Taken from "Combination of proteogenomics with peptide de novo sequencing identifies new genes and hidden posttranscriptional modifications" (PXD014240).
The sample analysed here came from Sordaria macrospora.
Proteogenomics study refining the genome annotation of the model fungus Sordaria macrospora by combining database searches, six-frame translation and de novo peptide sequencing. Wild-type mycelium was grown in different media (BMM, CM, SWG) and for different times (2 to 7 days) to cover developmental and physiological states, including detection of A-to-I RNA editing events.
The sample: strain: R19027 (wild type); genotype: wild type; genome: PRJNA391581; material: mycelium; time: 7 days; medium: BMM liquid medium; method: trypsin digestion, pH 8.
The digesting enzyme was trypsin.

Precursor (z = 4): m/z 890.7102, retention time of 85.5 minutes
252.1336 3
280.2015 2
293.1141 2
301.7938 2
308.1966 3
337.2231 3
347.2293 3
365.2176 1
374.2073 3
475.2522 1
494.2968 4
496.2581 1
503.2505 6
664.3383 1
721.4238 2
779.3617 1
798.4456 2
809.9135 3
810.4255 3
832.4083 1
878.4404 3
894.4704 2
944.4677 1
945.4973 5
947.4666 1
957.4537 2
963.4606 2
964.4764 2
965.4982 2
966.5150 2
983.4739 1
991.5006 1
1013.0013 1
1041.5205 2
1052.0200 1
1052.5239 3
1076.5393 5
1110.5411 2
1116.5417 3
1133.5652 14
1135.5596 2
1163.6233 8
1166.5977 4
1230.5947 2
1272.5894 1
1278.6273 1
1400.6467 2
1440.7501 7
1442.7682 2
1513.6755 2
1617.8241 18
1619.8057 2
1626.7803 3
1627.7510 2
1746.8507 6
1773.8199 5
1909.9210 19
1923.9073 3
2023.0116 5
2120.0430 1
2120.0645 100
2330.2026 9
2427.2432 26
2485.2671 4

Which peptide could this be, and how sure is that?
LGKIEEQFMGPPIPLYEPLEDGRNDNIFISK (confidence 0.99)

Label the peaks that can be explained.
{"2120.0645": "y(18)", "2427.2432": "y(21)", "1909.9210": "y(16)", "1617.8241": "y(14)", "1133.5652": "b(10)", "2330.2026": "y(20)", "1163.6233": "y(10)", "1440.7501": "b(13)", "503.2505": "internal PLYE", "1746.8507": "y(15)", "1076.5393": "b(9)", "2023.0116": "y(17)", "945.4973": "b(8)", "494.2968": "y(4)", "252.1336": "internal GPP", "308.1966": "internal PPI", "374.2073": "internal PLY", "1116.5417": "b(10)-NH3", "1052.5239": "y(18)-NH3++ iso1", "347.2293": "y(3)", "721.4238": "y(6)", "798.4456": "b(7)", "293.1141": "internal YE", "664.3383": "b(12)++", "1052.0200": "y(18)-NH3++", "365.2176": "internal GPPI", "1278.6273": "y(11)"}

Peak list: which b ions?
b7, b8, b9, b10, b12 and b13.

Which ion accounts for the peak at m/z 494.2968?
The ion at m/z 494.2968 is y(4), corresponding to the last 4 residues (FISK), charge 1+.

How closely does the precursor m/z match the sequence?
The error is +1.4 ppm relative to the theoretical m/z of 890.7090.

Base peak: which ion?
The identity of the m/z 2120.0645 peak is y(18): the last 18 residues (PLYEPLEDGRNDNIFISK), charge 1+.